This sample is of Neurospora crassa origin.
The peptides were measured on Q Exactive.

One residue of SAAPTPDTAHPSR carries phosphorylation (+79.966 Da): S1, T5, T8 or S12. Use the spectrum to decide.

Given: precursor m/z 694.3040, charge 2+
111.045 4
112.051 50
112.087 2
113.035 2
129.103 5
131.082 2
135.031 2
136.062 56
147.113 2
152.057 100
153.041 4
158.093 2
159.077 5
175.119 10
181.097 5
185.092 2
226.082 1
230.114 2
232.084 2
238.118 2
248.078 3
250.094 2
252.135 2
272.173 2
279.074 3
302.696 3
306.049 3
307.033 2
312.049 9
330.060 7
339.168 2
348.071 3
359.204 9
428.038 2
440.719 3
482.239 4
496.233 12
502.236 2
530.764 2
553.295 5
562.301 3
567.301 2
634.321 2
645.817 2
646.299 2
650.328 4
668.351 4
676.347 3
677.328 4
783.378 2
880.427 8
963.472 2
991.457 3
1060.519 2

Modified at T5: SAAPT(ph)PDTAHPSR. Supporting ion data: y8^2+ at 440.719, y6 at 668.351 and y8 at 880.427. Fit: T5, not T8. Evidence: b2 at 159.077 and b3 at 230.114. Fits T5. Does not fit S1. y3 at 359.204, y6 at 668.351 and y8 at 880.427: consistent with T5, not with S12.

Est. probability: 99%
Ions assigned:
112.087 imm R-17
131.082 a2
158.093 y1-17
159.077 b2
175.119 y1
230.114 b3
359.204 y3
440.719 y8^2+
482.239 y9-98^2+
530.764 y10-98^2+
567.301 y5
668.351 y6
783.378 y7
880.427 y8
963.472 y9-98
1060.519 y10-98